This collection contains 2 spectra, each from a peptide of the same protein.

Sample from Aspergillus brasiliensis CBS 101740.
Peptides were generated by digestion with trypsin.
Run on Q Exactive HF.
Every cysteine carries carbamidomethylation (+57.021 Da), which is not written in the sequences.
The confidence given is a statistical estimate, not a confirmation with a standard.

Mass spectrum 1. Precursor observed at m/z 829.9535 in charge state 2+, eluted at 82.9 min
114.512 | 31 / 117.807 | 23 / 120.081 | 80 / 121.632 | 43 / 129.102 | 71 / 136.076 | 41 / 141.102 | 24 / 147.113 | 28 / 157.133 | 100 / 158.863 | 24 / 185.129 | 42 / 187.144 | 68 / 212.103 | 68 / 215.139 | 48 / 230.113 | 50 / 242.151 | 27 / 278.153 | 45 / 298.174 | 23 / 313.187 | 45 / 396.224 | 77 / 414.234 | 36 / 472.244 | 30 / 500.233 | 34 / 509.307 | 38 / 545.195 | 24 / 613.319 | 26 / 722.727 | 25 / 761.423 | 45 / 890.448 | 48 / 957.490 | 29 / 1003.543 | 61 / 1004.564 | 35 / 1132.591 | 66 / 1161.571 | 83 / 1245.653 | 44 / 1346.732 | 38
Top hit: AIQTIELELQEIMK (0.99)
Fragment annotation: 129.102: y1-H2O | 147.113: y1 | 157.133: a2 | 185.129: b2 | 187.144: int TI-CO | 212.103: int QT-H2O | 215.139: int TI | 230.113: int QT | 242.151: int IQ | 278.153: y2 | 313.187: b3 | 396.224: b4-H2O | 414.234: b4 | 472.244: int QTIE | 500.233: int ELQE | 509.307: b5-H2O | 761.423: y6 | 1003.543: y8 | 1132.591: y9 | 1346.732: y11

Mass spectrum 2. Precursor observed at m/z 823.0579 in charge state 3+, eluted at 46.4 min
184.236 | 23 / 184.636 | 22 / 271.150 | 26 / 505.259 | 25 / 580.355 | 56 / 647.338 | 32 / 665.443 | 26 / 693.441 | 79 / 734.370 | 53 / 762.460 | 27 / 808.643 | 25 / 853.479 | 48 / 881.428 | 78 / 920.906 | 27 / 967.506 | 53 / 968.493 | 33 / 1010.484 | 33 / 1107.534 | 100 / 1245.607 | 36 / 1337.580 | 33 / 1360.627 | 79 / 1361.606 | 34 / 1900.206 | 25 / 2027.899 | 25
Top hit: GGRPIVICNYDDPEFSAAQTEK (0.99)
Fragment annotation: 271.150: b3 | 505.259: y4 | 580.355: b6 | 647.338: y6 | 665.443: a7 | 693.441: b7 | 734.370: y7 | 853.479: b8 | 881.428: y8 | 967.506: b9 | 1010.484: y9 | 1107.534: y10 | 1245.607: b11 | 1337.580: y12 | 1360.627: b12

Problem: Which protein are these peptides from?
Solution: glutamine--fructose-6-phosphate transaminase (isomerizing) (ASPBRDRAFT_208488, A0A1L9UGQ4).

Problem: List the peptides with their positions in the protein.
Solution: AIQTIELELQEIMK (317-330), GGRPIVICNYDDPEFSAAQTEK (626-647).

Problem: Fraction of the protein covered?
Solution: A total of 36 of 694 residues (5%).